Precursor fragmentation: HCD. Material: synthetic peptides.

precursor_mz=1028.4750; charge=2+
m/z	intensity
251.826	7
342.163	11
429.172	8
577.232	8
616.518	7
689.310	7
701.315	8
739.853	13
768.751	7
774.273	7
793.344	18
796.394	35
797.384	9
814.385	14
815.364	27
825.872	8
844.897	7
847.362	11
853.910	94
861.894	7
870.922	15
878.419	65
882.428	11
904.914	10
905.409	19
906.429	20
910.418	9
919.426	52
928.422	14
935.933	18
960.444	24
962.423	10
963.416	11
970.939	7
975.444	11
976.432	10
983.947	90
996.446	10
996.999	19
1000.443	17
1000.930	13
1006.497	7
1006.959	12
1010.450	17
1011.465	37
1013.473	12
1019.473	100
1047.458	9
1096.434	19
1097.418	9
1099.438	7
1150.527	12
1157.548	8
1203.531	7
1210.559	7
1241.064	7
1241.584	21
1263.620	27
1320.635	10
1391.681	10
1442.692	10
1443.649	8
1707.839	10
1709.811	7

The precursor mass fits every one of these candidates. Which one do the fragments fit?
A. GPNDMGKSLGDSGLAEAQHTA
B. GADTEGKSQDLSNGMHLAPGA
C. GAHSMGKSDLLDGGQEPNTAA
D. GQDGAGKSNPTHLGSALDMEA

GQDGAGKSNPTHLGSALDMEA, choice D. b and y ion matches: 1 for A, 1 for B, 1 for C and 18 for D.

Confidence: very strong, 99%
Peak labels:
- 793.344: y8
- 906.429: y9
- 1241.584: y12
- 814.385: y16(2+)
- 878.419: y18(2+)
- 935.933: y19(2+)
- 429.172: b5
- 701.315: b8
- 815.364: b9
- 1013.473: b11
- 1150.527: b12
- 1263.620: b13
- 1320.635: b14
- 739.853: b16(2+)
- 796.394: b17(2+)
- 853.910: b18(2+)
- 919.426: b19(2+)
- 983.947: b20(2+)
- 996.446: b11-NH3
- 844.897: b18-H2O(2+)
- 910.418: b19-H2O(2+)
- 975.444: b20-NH3(2+)
- 1019.473: p-H2O(2+)